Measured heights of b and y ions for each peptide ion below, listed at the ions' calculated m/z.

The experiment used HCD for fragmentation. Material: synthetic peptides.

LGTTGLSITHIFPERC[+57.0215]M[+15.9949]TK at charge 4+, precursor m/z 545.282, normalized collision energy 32
147.113,15 [y1]
171.113,64 [b2]
248.160,2 [y2]
272.160,23 [b3]
356.167,3 [y5^2+]
373.208,5 [b4]
430.230,6 [b5]
445.550,14 [y10^3+]
469.215,15 [y7^2+]
479.232,13 [y11^3+]
516.927,5 [y12^3+]
542.749,21 [y8^2+]
545.938,43 [y13^3+]
583.632,25 [y14^3+]
595.310,3 [b16^3+]
599.291,27 [y9^2+]
602.639,72 [y15^3+]
636.322,79 [y16^3+]
667.821,41 [y10^2+]
670.005,14 [y17^3+]
678.005,11 [b18^3+]
689.012,20 [y18^3+]
718.345,54 [y11^2+]
774.887,29 [y12^2+]
818.403,100 [y13^2+]
874.945,23 [y14^2+]
903.456,68 [y15^2+]
937.423,20 [y7]
953.979,18 [y16^2+]
1084.491,15 [y8]
1197.575,6 [y9]

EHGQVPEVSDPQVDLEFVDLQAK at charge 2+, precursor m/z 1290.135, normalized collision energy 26
267.109,15 [b2]
346.208,5 [y3]
452.189,26 [b4]
459.293,18 [y4]
551.257,100 [b5]
574.320,12 [y5]
673.388,5 [y6]
777.353,5 [b7]
820.456,9 [y7]
876.421,18 [b8]
963.453,5 [b9]
1015.010,22 [y18^2+]
1062.583,11 [y9]
1078.480,44 [b10]
1157.084,15 [y21^2+]
1177.610,11 [y10]
1225.614,5 [y22^2+]
1501.790,76 [y13]
1616.817,5 [y14]
1703.849,17 [y15]
1802.917,4 [y16]

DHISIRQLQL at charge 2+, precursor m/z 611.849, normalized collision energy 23
132.102,10 [y1]
253.093,63 [b2]
260.160,10 [y2]
366.177,40 [b3]
482.272,10 [b8^2+]
546.301,100 [b9^2+]
554.335,19 [y9^2+]
657.404,15 [y5]
770.488,9 [y6]
857.520,81 [y7]
963.537,20 [b8]
970.604,49 [y8]